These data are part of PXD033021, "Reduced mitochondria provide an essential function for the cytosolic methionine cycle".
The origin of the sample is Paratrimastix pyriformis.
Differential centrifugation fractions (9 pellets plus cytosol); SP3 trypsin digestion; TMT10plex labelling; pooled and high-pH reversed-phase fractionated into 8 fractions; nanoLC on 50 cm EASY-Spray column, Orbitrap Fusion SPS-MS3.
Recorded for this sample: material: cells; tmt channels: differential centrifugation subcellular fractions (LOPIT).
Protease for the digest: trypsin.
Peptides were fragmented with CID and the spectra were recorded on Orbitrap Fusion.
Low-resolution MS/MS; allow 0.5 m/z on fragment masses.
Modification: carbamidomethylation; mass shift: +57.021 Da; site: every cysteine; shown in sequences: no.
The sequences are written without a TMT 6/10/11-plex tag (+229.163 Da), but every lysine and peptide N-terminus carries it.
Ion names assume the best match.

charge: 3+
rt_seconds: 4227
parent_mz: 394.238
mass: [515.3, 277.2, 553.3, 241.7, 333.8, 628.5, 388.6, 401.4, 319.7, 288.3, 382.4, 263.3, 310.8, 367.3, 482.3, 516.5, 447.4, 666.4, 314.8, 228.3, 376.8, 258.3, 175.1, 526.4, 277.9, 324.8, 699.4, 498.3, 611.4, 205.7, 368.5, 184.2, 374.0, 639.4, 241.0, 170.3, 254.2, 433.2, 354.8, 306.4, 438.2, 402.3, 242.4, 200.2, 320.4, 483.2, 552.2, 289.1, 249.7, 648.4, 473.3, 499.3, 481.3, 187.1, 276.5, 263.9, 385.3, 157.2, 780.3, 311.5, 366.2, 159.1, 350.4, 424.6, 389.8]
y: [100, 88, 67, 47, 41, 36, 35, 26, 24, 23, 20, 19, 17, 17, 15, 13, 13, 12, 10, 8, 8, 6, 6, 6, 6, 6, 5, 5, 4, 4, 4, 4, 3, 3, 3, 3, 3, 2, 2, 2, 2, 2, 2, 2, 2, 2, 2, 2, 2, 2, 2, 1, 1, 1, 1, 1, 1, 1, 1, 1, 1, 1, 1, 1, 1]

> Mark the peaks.
175.1 (y_1 +R), 288.3 (y_2 +L), 401.4 (y_3 +L), 515.3 (y_4 +N), 258.3 (y_4++), 628.5 (y_5 +L), 314.8 (y_5++), 699.4 (y_6 +A), 367.3 (b_1 +H), 184.2 (b_1++), 482.3 (b_2 +D), 241.7 (b_2++), 553.3 (b_3 +A), 277.2 (b_3++), 666.4 (b_4 +L), 333.8 (b_4++), 447.4 (b_6++ +NL), 498.3 (y_4-NH3), 388.6 (parent-H2O+++), 402.3 (y_3 isotope), 483.2 (b_2 isotope), 499.3 (y_4-NH3 isotope), 516.5 (y_4 isotope)

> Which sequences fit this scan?
1. HDALNLLR	99%

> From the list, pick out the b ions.
b1, b2, b3, b4 and b6.

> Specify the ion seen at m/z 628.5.
Ion y_5 is the peak at m/z 628.5: the last 5 residues (LNLLR), charge 1+.

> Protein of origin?
Molybdenum cofactor sulfurase (PAPYR_1951, A0ABQ8USH1), residues 376 to 383.